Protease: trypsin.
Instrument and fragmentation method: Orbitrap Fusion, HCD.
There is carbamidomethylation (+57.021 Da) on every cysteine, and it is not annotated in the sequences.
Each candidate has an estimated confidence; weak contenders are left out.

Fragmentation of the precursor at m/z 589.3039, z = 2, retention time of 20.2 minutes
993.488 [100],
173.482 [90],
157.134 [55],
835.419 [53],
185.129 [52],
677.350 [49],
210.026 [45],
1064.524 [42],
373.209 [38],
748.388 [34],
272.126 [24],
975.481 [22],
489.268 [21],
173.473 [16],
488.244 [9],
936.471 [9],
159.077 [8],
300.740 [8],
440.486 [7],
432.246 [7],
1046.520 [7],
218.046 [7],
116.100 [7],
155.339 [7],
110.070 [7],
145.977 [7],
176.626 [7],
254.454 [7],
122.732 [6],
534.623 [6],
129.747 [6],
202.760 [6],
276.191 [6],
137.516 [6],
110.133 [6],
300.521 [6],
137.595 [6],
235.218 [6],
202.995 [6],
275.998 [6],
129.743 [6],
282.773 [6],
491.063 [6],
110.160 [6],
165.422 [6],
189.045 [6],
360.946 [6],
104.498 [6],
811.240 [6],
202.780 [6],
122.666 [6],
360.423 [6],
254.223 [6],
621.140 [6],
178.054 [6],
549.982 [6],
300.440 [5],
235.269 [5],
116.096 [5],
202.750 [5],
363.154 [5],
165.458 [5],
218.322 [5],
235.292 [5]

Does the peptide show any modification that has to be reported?
No, nothing to report.

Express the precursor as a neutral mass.
1176.593 Da. Working: subtract the proton mass 1.00728 from the m/z, then multiply by 2.

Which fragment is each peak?
y(4) at 432.246; y(5) +G at 489.268; y(7) +ST at 677.350; y(8) +A at 748.388; y(9) +S at 835.419; y(10) +T at 936.471; y(11) +G at 993.488; y(12) +A at 1064.524; b(2) +IA at 185.129; y(11)-H2O at 975.481; y(11)-H2O++ at 488.244; y(12)-H2O at 1046.520; a(2) at 157.134; GT internal at 159.077

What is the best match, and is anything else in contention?
IAGTSASTGPSTK
Est. probability: 99%
Close rivals: none in contention

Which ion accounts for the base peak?
The annotation at m/z 993.488 is y(11), which stands for the last 11 residues (GTSASTGPSTK), charge 1+.

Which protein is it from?
Bacterioferritin (bfr, Q72C87), residues 159 to 171.

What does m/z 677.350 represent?
Peak at m/z 677.350, assigned y(7): the last 7 residues (STGPSTK), charge 1+.

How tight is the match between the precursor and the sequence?
Expected m/z 589.3066; deviation -4.6 ppm.